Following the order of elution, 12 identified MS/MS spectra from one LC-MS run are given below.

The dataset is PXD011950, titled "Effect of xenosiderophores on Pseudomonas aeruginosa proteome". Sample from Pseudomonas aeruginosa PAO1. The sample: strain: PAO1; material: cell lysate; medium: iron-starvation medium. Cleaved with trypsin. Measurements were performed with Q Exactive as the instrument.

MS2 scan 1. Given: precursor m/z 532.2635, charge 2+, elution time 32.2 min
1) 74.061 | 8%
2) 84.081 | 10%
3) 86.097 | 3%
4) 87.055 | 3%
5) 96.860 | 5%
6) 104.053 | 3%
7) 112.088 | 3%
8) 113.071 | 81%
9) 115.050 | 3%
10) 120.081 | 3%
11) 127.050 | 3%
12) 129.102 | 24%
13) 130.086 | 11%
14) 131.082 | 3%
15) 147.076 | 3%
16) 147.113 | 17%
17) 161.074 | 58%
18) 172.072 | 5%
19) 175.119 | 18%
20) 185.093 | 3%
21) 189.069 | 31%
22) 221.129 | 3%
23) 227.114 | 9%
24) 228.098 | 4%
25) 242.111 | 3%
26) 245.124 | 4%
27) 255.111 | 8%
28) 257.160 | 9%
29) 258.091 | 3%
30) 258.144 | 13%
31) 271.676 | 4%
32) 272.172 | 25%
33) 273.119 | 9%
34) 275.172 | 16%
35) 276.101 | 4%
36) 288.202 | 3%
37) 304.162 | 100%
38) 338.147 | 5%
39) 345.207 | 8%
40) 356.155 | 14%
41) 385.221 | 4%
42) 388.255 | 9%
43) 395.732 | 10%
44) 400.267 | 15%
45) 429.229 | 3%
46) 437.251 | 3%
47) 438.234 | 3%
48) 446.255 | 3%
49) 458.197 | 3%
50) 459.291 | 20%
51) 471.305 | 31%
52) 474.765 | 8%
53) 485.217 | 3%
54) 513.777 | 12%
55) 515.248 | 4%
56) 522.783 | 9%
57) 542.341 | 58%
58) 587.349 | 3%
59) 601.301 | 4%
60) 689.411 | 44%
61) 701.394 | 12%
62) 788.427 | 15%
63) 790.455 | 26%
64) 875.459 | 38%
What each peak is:
- y1+, 147.11
- y2+, 275.17
- y3+, 388.26
- y4+, 459.29
- y5+, 587.35
- y6+, 701.39
- y7+, 788.43
- y8+, 875.46
- y8++, 438.23
- b2+, 189.07
- b3+, 276.10
- y1-H2O+, 129.10
- y1-NH3+, 130.09
- y2-H2O+, 257.16
- y2-NH3+, 258.14
- y8-H2O++, 429.23
- b3-H2O+, 258.09
- a2+, 161.07
- K-NH3 immonium, 84.08
- L/I immonium, 86.10
- N immonium, 87.06
- M immonium, 104.05
Candidate sequences:
- GMSSNQALQK, 99%
Error: -0.3 ppm | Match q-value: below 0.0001 | Protein match: tRNA pseudouridine synthase B (truB, P72154) | Protein positions: 22-31
Likely interfering peptide: GGGTTFAAKPR (2+, m/z 531.79): b2+ 115.05, b3+ 172.07, y1+ 175.12, y2+ 272.17, b4+ 273.12, y3+ 400.27, y4+ 471.31, y5+ 542.34, y6+ 689.41, y7+ 790.46

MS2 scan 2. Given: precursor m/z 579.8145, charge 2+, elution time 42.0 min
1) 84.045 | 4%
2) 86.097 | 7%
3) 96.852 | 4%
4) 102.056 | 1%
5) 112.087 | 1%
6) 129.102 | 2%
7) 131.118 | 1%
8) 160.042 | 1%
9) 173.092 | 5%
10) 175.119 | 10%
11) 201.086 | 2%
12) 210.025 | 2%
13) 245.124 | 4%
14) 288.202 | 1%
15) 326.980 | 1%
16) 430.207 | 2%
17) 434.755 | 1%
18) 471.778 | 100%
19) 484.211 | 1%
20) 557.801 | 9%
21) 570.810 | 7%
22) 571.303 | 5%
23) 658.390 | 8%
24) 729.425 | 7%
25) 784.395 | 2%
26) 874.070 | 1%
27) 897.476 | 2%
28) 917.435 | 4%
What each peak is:
- y1+, 175.12
- y6+, 658.39
- y7+, 729.43
- y9++, 471.78
- b4+, 430.21
- b8+, 784.40
- b9+, 897.48
- y2-NH3+, 245.12
- y8-NH3++, 434.76
- b5-NH3+, 484.21
- precursor-H2O++, 570.81
- precursor-NH3++, 571.30
- L/I immonium, 86.10
- R-NH3 immonium, 112.09
Candidate sequences:
- TDGRAPSVISR, 99%
Error: -0.7 ppm | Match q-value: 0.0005 | Protein match: Bifunctional protein PutA (putA, Q9I5F6) | Protein positions: 152-162

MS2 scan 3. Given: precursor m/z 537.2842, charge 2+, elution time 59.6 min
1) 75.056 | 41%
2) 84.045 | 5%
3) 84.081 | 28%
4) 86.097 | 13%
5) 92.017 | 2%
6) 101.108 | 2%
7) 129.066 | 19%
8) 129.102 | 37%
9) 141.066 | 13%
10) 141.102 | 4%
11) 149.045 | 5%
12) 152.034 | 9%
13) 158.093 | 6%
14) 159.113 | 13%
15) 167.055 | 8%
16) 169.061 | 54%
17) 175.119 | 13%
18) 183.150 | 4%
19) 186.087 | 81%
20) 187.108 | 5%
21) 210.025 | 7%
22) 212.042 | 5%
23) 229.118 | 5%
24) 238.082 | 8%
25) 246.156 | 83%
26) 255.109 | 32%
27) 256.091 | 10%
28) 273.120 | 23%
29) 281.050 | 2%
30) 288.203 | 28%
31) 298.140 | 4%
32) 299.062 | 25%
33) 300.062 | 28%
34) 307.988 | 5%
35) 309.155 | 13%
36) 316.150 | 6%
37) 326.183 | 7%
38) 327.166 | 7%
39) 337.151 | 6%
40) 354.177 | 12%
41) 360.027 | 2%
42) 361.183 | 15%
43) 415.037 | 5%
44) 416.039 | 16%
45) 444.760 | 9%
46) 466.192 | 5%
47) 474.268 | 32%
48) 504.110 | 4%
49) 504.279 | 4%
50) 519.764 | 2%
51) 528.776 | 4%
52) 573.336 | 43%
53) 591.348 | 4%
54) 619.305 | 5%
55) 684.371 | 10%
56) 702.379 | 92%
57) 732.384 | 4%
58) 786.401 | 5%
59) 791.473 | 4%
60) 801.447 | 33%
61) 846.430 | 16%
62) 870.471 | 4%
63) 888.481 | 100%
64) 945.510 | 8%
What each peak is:
- y1+, 175.12
- y2+, 246.16
- y3+, 361.18
- y4+, 474.27
- y5+, 573.34
- y6+, 702.38
- y7+, 801.45
- y8+, 888.48
- b2+, 186.09
- b3+, 273.12
- y6-H2O+, 684.37
- y8-H2O+, 870.47
- b2-NH3+, 169.06
- b3-H2O+, 255.11
- b3-NH3+, 256.09
- b4-H2O+, 354.18
- a2+, 158.09
- internal SV-CO, 159.11
- internal SV, 187.11
- internal VE, 229.12
- internal SVE-H2O, 298.14
- internal SVE, 316.15
- E-H2O immonium, 84.05
- L/I immonium, 86.10
Candidate sequences:
- GQSVEVLDAR, 99%
Error: +2.4 ppm | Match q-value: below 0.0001 | Protein match: Pyochelin synthetase PchF (pchF, Q9HWG4) | Protein positions: 835-844
Likely interfering peptide: KVNIDTDLR (2+, m/z 537.30): y2+ 288.20, y4+ 504.28, y5+ 619.31, y6+ 732.38, b7+ 786.40, y7+ 846.43

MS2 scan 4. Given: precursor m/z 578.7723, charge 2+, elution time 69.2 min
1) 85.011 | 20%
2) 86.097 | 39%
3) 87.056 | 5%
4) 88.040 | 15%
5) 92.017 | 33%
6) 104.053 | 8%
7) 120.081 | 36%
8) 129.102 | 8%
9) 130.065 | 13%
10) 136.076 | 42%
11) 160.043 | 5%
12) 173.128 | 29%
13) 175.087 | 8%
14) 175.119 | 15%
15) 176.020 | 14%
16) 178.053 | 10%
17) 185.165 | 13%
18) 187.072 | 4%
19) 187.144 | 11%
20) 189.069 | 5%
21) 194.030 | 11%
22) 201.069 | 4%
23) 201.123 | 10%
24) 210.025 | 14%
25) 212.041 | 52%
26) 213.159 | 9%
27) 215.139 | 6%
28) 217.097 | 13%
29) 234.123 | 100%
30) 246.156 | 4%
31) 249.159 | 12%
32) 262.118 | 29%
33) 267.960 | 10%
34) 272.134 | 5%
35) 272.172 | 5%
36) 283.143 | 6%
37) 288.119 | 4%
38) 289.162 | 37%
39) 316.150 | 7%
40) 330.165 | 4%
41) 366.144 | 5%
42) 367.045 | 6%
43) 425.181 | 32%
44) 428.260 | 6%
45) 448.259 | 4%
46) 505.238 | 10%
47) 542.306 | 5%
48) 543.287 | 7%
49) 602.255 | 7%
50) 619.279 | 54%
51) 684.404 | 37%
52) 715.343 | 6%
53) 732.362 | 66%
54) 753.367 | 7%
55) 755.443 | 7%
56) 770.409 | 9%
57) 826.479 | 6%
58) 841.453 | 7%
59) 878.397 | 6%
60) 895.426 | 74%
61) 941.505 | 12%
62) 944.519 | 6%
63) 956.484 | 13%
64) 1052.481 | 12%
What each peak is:
- y1+, 175.12
- y2+, 289.16
- y4+, 505.24
- y5+, 619.28
- y6+, 732.36
- y7+, 895.43
- b2+, 262.12
- b3+, 425.18
- y2-NH3+, 272.13
- y5-NH3+, 602.26
- y6-NH3+, 715.34
- y7-NH3+, 878.40
- a1+, 87.06
- a2+, 234.12
- L/I immonium, 86.10
- D immonium, 88.04
- F immonium, 120.08
- Y immonium, 136.08
Candidate sequences:
- NFYINTDNR, 99%
Error: -0.7 ppm | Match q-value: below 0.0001 | Protein match: Anaerobically-induced outer membrane porin OprE (oprE, G3XDA5) | Protein positions: 44-52
Likely interfering peptide: LTDAAPLVEAR (2+, m/z 578.32): b2+ 215.14, y2+ 246.16, b3+ 330.17, y6+ 684.40, y7+ 755.44, y8+ 826.48, y9+ 941.51

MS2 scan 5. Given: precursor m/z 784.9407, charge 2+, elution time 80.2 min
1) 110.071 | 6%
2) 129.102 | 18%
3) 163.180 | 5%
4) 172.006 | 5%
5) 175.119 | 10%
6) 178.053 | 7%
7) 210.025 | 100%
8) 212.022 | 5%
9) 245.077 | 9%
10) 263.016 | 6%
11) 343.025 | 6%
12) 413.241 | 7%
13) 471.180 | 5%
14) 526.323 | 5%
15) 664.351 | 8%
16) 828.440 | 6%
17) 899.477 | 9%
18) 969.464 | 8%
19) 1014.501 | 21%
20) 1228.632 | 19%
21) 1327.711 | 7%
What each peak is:
- y1+, 175.12
- y8+, 828.44
- y9+, 899.48
- y10+, 1014.50
- y12+, 1228.63
- y13+, 1327.71
- y13++, 664.35
- H immonium, 110.07
Candidate sequences:
- KIVTLDASHASLASR, 90%
Error: -0.9 ppm | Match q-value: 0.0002 | Protein match: AB hydrolase-1 domain-containing protein (PA2764, Q9I079) | Protein positions: 200-214

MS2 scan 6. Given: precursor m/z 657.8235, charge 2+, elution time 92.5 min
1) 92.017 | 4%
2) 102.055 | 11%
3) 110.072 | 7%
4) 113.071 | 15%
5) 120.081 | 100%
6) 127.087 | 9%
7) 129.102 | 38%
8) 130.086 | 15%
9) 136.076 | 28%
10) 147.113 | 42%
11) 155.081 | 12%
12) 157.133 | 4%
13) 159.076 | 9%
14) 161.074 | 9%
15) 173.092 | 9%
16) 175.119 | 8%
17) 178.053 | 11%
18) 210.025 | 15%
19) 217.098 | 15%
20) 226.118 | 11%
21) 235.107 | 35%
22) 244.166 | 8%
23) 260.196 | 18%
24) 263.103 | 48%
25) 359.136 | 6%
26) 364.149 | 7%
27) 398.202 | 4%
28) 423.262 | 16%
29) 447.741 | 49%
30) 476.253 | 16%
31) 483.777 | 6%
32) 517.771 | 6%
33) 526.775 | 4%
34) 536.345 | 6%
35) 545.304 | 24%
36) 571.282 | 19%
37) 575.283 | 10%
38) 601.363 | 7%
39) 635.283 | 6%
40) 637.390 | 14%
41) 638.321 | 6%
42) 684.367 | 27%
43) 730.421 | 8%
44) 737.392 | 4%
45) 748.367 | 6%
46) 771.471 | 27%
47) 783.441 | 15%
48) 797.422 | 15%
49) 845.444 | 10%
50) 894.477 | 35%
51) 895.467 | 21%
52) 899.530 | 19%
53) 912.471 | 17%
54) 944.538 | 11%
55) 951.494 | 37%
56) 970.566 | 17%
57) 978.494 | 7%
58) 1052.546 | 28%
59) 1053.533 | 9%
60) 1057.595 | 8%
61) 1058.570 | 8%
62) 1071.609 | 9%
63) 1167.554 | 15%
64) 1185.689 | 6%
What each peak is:
- y1+, 147.11
- y2+, 260.20
- y3+, 423.26
- y4+, 536.35
- y5+, 637.39
- y6+, 797.42
- y7+, 894.48
- y7++, 447.74
- y8+, 951.49
- y8++, 476.25
- y9+, 1052.55
- y9++, 526.78
- b2+, 263.10
- b3+, 364.15
- y1-H2O+, 129.10
- y1-NH3+, 130.09
- y9-H2O++, 517.77
- y10-H2O++, 575.28
- a2+, 235.11
- internal GP-CO, 127.09
- internal GP, 155.08
- internal TG, 159.08
- internal PC[+57.0215]T, 359.14
- internal PC[+57.0215]TLY, 635.28
- internal PC[+57.0215]TLYL, 748.37
- F immonium, 120.08
- Y immonium, 136.08
Candidate sequences:
- FDTGPC[+57.0215]TLYLK, 99%
Error: -0.1 ppm | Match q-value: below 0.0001 | Protein match: Cysteine synthase B (PA0399, Q9I6A1) | Protein positions: 24-34

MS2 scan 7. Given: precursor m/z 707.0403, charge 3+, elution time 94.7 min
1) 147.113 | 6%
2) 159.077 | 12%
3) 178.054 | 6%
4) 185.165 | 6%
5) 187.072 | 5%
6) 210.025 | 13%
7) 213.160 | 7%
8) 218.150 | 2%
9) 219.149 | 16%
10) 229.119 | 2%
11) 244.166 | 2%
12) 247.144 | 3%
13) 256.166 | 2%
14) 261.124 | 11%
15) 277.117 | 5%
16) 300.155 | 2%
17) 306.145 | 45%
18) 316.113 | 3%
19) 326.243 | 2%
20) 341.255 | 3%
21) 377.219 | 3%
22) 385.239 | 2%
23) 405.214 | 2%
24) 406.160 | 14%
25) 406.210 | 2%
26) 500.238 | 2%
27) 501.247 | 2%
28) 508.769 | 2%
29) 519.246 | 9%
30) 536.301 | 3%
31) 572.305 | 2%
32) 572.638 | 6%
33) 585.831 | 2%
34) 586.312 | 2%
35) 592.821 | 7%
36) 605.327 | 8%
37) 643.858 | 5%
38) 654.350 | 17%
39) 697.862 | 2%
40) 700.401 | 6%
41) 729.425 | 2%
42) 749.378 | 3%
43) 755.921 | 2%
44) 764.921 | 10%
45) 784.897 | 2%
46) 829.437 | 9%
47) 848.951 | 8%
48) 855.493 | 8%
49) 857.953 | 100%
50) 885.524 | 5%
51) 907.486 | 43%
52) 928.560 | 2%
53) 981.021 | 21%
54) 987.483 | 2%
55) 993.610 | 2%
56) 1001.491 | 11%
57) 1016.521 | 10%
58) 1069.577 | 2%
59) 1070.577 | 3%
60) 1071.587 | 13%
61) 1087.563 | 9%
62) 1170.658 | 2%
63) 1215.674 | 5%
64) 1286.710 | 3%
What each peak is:
- y1+, 147.11
- y2+, 218.15
- y8+, 885.52
- y11+, 1215.67
- y12+, 1286.71
- y12++, 643.86
- y13++, 700.40
- y14++, 764.92
- y15++, 829.44
- y16++, 857.95
- y17++, 907.49
- y17+++, 605.33
- y18++, 981.02
- y18+++, 654.35
- b2+, 159.08
- b3+, 306.15
- b4+, 405.21
- y14-H2O++, 755.92
- y16-H2O++, 848.95
- a4+, 377.22
- internal GE, 187.07
- internal FV-CO, 219.15
- internal FV, 247.14
- internal GEE, 316.11
Candidate sequences:
- SAFVGEELAKSDRPELTAAK, 99%
Error: +1.6 ppm | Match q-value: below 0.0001 | Protein match: Electron transfer flavoprotein subunit alpha (etfA, Q9HZP7) | Protein positions: 176-195

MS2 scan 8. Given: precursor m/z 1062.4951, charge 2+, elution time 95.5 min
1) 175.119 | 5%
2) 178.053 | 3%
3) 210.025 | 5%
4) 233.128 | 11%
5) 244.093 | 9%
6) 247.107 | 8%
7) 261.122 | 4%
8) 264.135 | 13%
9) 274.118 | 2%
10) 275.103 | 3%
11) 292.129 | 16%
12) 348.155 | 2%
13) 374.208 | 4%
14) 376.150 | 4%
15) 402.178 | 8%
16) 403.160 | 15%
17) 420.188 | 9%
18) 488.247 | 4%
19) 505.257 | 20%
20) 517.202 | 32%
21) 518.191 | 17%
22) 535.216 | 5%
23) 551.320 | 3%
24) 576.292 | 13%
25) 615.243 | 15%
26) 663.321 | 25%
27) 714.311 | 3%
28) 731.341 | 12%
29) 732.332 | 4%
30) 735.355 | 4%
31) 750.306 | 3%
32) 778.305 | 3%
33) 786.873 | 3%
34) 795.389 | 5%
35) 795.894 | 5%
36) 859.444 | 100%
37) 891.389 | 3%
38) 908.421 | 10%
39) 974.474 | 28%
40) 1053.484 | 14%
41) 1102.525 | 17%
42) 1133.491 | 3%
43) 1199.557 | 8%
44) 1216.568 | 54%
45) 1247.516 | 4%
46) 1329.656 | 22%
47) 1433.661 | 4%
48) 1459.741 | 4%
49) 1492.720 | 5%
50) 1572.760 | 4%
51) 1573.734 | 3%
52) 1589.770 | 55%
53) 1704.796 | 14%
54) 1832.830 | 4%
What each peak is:
- y1+, 175.12
- y4+, 505.26
- y5+, 576.29
- y6+, 663.32
- y8+, 859.44
- y9+, 974.47
- y10+, 1102.53
- y11+, 1216.57
- y12+, 1329.66
- y13+, 1492.72
- y14+, 1589.77
- y14++, 795.39
- y15+, 1704.80
- b2+, 292.13
- b3+, 420.19
- b4+, 535.22
- b7+, 908.42
- y11-NH3+, 1199.56
- y14-NH3+, 1572.76
- y14-NH3++, 786.87
- b2-H2O+, 274.12
- b2-NH3+, 275.10
- b3-H2O+, 402.18
- b3-NH3+, 403.16
- b4-H2O+, 517.20
- b4-NH3+, 518.19
- b5-NH3+, 615.24
- b6-NH3+, 778.31
- b7-NH3+, 891.39
- b9-NH3+, 1133.49
- a2+, 264.14
- precursor-H2O++, 1053.48
- internal PY-CO, 233.13
- internal QD, 244.09
- internal PY, 261.12
- internal PYL, 374.21
- internal DPY, 376.15
- internal PYLN, 488.25
- y14++ iso1, 795.89
Candidate sequences:
- QYQDPYLNQDPVSAGC[+57.0215]LR, 99%
Error: +0.7 ppm | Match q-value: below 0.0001 | Protein match: Iron-sulfur cluster carrier protein (PA3481, Q9HYC8) | Protein positions: 15-32

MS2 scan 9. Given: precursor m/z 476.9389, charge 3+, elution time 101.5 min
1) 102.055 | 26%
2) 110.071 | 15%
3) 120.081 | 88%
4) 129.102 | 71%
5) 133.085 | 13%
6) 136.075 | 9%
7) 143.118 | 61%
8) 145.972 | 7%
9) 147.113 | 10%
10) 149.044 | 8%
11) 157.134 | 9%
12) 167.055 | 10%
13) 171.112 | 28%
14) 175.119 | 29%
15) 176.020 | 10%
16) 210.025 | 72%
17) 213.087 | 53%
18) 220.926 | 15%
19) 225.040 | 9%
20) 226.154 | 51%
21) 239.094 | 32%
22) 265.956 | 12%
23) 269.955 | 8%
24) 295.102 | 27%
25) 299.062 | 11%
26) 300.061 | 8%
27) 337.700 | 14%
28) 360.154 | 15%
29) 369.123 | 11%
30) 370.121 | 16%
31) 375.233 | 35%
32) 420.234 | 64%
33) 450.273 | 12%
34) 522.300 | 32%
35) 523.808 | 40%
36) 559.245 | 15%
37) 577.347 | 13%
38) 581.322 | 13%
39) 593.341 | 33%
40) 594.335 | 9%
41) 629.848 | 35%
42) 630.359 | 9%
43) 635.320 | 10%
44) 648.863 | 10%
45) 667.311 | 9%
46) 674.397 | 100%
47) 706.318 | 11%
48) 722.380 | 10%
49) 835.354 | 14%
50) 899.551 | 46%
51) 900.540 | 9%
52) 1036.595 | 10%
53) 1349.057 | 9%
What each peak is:
- y1+, 175.12
- y5+, 577.35
- y6+, 674.40
- y6++, 337.70
- y8+, 899.55
- y8++, 450.27
- y9++, 523.81
- y10++, 581.32
- y11++, 629.85
- y11+++, 420.23
- b2+, 171.11
- a2+, 143.12
- internal PDF, 360.15
- F immonium, 120.08
Candidate sequences:
- AVPDFPKPGVVFR, 99%
Error: +1.6 ppm | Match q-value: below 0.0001 | Protein match: Adenine phosphoribosyltransferase (apt, Q04633) | Protein positions: 14-26

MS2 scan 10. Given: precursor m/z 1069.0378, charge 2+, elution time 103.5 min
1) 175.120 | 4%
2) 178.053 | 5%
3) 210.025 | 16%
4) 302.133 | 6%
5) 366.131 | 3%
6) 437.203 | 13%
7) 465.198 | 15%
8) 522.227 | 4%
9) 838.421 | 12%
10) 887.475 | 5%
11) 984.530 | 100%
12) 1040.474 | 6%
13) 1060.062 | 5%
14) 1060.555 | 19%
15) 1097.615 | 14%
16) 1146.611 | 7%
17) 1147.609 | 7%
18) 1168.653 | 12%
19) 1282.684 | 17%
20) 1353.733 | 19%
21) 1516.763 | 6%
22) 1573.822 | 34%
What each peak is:
- y8+, 887.48
- y9+, 984.53
- y10+, 1097.62
- y11+, 1168.65
- y12+, 1282.68
- y13+, 1353.73
- y15+, 1573.82
- b3+, 302.13
- b4+, 465.20
- b10+, 1040.47
- b15-H2O+, 1516.76
- a4+, 437.20
- internal SDY, 366.13
Candidate sequences:
- VSDYVGYANAIPGARPLMDK, 90%
Error: -3.0 ppm | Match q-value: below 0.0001 | Protein match: Spermidine-binding periplasmic protein SpuE (spuE, Q9I6J0) | Protein positions: 303-322

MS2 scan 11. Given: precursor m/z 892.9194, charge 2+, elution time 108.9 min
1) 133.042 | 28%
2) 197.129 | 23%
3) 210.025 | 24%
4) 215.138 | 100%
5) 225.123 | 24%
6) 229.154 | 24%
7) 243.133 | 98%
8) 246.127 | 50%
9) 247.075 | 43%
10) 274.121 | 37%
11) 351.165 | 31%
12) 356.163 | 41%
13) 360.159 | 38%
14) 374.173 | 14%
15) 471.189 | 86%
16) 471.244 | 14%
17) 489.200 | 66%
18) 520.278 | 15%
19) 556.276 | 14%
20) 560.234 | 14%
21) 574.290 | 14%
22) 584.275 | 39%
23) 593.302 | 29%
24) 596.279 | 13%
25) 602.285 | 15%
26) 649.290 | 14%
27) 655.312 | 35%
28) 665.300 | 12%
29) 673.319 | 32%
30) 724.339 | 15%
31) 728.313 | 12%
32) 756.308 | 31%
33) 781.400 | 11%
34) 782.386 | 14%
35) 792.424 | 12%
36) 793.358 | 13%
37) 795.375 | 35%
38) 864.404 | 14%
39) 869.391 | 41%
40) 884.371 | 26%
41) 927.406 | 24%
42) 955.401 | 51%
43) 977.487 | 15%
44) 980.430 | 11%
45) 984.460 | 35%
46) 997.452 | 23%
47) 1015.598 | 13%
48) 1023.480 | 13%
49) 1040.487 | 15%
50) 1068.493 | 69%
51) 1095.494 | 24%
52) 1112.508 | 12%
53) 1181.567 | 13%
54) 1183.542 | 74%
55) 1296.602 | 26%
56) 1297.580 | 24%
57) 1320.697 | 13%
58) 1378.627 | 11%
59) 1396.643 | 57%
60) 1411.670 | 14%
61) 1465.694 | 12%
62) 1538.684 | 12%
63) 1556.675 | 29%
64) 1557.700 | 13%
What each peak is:
- y2+, 229.15
- y9+, 984.46
- y10+, 1112.51
- y11+, 1183.54
- y13+, 1411.67
- b2+, 243.13
- b3+, 374.17
- b4+, 489.20
- b5+, 602.29
- b6+, 673.32
- b12+, 1297.58
- b12++, 649.29
- b13+, 1396.64
- b14+, 1556.68
- y7-NH3+, 793.36
- y10-NH3+, 1095.49
- b2-H2O+, 225.12
- b3-H2O+, 356.16
- b4-H2O+, 471.19
- b5-H2O+, 584.28
- b6-H2O+, 655.31
- b13-H2O+, 1378.63
- b14-H2O+, 1538.68
- a2+, 215.14
- a5+, 574.29
- internal C[+57.0215]I-CO, 246.13
- internal MD, 247.08
- internal C[+57.0215]I, 274.12
- internal LMD, 360.16
- C(cam) immonium, 133.04
Candidate sequences:
- ELMDLAQSSQHGVC[+57.0215]IP, 99%
Error: +0.5 ppm | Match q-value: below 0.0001 | Protein match: NAD-specific glutamate dehydrogenase (gdhB, Q9HZE0) | Protein positions: 1605-1620

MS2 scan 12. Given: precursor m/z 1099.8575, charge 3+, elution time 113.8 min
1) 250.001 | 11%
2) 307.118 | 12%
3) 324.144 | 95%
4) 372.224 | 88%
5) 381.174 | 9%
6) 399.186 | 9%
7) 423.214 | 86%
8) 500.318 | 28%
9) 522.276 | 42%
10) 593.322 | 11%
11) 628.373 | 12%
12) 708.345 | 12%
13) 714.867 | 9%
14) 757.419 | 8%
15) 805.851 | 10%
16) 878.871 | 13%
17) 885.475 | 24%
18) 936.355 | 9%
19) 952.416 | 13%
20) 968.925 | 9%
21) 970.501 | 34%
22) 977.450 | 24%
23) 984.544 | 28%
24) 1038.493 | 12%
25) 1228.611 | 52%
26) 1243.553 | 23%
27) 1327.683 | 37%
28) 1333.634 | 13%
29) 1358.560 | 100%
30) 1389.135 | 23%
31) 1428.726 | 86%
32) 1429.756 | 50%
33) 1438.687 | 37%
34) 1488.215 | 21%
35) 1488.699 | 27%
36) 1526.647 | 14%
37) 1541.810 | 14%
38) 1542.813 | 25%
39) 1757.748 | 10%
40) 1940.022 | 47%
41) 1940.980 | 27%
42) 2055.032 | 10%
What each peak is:
- y4+, 372.22
- y5+, 500.32
- y6+, 628.37
- y7+, 757.42
- y8+, 885.48
- y9+, 984.54
- y11+, 1228.61
- y12+, 1327.68
- y13+, 1428.73
- y13++, 714.87
- y14+, 1541.81
- y18++, 970.50
- y19+, 2055.03
- b2+, 324.14
- b3+, 423.21
- b4+, 522.28
- b5+, 593.32
- b6+, 708.35
- b8+, 952.42
- b11+, 1358.56
- b13+, 1526.65
- b15++, 878.87
- internal PATE, 399.19
- y14+ iso1, 1542.81
Candidate sequences:
- WHVVADEDYQDPATEITVEDVQEQKPGAK, 99%
Error: +1.0 ppm | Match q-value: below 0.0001 | Protein match: Transcription termination/antitermination protein NusA (nusA, Q9HV54) | Protein positions: 62-90